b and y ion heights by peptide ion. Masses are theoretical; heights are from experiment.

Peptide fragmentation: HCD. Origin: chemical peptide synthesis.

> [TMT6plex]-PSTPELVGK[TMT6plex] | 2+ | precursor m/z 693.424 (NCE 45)
327.223   5 <b1>
376.276   57 <y1>
414.255   90 <b2>
433.297   100 <y2>
515.303   60 <b3>
532.366   46 <y3>
645.450   28 <y4>
741.398   59 <b5>
774.492   7 <y5>
854.482   25 <b6>
871.545   50 <y6>
953.551   9 <b7>

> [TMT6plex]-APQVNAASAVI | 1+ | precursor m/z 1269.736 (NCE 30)
301.207   100 <b1>
398.260   9 <b2>
526.319   59 <b3>
625.387   80 <b4>
739.430   77 <b5>
810.467   92 <b6>
881.504   89 <b7>
968.536   69 <b8>
969.536   33 <y10>
1039.573   88 <b9>
1138.642   73 <b10>

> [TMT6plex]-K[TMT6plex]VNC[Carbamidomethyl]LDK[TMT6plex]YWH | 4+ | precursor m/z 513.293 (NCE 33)
156.077   100 <y1>
294.218   4 <b1²⁺>
342.156   11 <y2>
343.752   3 <b2²⁺>
400.773   10 <b3²⁺>
431.742   5 <y4²⁺>
480.789   12 <b4²⁺>
505.219   2 <y3>
515.984   67 <b7³⁺>
537.331   3 <b5²⁺>
570.339   97 <b8³⁺>
587.428   1 <b1>
594.844   25 <b6²⁺>
632.365   55 <b9³⁺>
773.473   2 <b7²⁺>
855.005   3 <b8²⁺>

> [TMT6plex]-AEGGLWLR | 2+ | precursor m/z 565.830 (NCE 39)
175.119   100 <y1>
288.203   7 <y2>
301.207   14 <b1>
430.250   16 <b2>
474.282   4 <y3>
487.271   5 <b3>
544.293   33 <b4>
587.366   2 <y4>
644.388   3 <y5>
657.377   82 <b5>
701.409   24 <y6>
830.452   11 <y7>
843.456   32 <b6>
956.540   12 <b7>